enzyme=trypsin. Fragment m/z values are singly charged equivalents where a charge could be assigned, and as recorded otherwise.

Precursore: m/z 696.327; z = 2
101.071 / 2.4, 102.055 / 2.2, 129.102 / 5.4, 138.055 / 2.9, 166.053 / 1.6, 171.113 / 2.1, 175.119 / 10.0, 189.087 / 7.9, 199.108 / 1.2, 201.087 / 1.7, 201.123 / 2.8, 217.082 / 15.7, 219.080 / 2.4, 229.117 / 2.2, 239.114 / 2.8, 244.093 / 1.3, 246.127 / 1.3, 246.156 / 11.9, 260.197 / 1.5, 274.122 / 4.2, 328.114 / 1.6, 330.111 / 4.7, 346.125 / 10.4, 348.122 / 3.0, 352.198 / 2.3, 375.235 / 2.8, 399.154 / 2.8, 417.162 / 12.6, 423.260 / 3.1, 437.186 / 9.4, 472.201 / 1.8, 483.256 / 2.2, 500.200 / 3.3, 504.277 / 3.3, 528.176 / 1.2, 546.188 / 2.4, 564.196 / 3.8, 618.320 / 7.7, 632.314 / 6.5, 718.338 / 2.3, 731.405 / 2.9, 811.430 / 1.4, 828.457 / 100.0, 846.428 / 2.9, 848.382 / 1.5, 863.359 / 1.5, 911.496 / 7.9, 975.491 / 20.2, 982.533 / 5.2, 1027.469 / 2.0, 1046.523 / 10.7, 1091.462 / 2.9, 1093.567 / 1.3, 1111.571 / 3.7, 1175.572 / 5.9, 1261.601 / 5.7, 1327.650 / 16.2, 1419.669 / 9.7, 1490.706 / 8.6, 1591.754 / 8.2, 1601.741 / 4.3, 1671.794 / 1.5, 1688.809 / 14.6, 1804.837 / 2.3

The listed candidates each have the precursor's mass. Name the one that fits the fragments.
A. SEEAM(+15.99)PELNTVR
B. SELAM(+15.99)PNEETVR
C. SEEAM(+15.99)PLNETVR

Chosen: C (SEEAM(+15.99)PLNETVR). Totals of matched b and y ions: 11 for A, 5 for B and 13 for C.

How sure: very strong
What each peak is:
y1 175.119
y3 375.235
y4 504.277
y5 618.320
y6 731.405
y7 828.457
y8 975.491
y9 1046.523
y10 1175.572
b2 217.082
b3 346.125
b4 417.162
b5 564.196
y7-NH3 811.430
y8-CH4SO 911.496
y9-CH4SO 982.533
y10-CH4SO 1111.571
b3-H2O 328.114
b4-H2O 399.154
b5-CH4SO 500.200
b5-H2O 546.188
a2 189.087
int EA 201.087
int TV 201.123
int AM(+15.99) 219.080
int NE 244.093
int EAM(+15.99)-H2O 330.111
int EAM(+15.99) 348.122
imm. E 102.055